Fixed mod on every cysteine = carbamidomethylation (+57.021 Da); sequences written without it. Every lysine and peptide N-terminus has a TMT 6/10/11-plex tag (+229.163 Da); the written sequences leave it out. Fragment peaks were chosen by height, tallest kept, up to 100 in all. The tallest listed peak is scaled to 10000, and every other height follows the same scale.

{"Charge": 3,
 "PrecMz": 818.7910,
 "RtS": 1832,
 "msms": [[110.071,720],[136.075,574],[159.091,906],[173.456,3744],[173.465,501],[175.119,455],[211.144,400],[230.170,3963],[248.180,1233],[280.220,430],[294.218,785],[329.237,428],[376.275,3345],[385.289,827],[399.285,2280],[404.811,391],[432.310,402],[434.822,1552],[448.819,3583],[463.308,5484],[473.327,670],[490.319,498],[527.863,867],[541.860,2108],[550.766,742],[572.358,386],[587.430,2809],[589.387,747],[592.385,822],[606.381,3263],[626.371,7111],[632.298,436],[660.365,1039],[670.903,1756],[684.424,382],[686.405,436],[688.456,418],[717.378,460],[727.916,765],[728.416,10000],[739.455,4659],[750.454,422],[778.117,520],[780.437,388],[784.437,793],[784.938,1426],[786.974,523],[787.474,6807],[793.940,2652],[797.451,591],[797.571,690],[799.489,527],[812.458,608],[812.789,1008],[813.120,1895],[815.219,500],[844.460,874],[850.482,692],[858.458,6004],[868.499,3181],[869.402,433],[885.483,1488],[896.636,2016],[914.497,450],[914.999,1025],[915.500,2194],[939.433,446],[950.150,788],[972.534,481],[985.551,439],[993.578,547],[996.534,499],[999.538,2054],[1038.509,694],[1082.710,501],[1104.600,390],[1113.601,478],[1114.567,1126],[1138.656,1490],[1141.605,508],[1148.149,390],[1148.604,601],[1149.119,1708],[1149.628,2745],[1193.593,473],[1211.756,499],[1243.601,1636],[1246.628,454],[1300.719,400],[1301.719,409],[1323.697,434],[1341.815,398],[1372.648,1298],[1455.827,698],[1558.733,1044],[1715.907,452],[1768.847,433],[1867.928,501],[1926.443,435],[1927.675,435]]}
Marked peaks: 136.075: immonium Y, 159.091: immonium W, 211.144: internal PL, 230.170: cleaved tag, 294.218: b(1)^2+, 376.275: y(1), 399.285: b(3)^2+, 448.819: b(4)^2+, 463.308: y(2), 541.860: b(5)^2+, 587.430: b(1), 606.381: b(6)^2+, 626.371: y(3), 670.903: b(7)^2+, 728.416: b(8)^2+, 739.455: y(4), 784.938: b(9)-H2O^2+, 793.940: b(9)^2+, 797.571: b(3), 812.789: parent-H2O^3+, 813.120: parent-NH3^3+, 850.482: y(5)-H2O, 858.458: b(10)^2+, 868.499: y(5), 896.636: b(4), 914.999: b(11)^2+, 915.500: b(11)^2+ M+1, 996.534: b(12)^2+, 999.538: y(6), 1082.710: b(5), 1114.567: y(7), 1211.756: b(6), 1243.601: y(8), 1372.648: y(9), 1455.827: b(8), 1558.733: y(10), 1715.907: b(10), 1867.928: y(13)
Peptide candidates: {"KPLVWEEDMELYSK": "99%"}
Chemical formula: C105[13C]12H183N20[15N]3O31S; Monoisotopic mass: 2453.3485 Da; Mass error: +1.1 ppm; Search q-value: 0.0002; Observed mass: 2453.351 Da; Stretches of unproven order: P2-L3

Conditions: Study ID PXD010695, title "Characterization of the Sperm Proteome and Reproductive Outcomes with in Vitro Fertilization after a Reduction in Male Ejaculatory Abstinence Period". Sample source (organism): Homo sapiens. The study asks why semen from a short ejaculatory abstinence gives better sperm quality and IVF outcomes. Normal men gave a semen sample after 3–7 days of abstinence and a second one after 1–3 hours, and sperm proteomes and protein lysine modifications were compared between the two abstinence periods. Conditions of this sample: material: sperm from semen; clinical group: normal. Digested with trypsin. The instrument in this experiment was Orbitrap Fusion; ions were fragmented by HCD.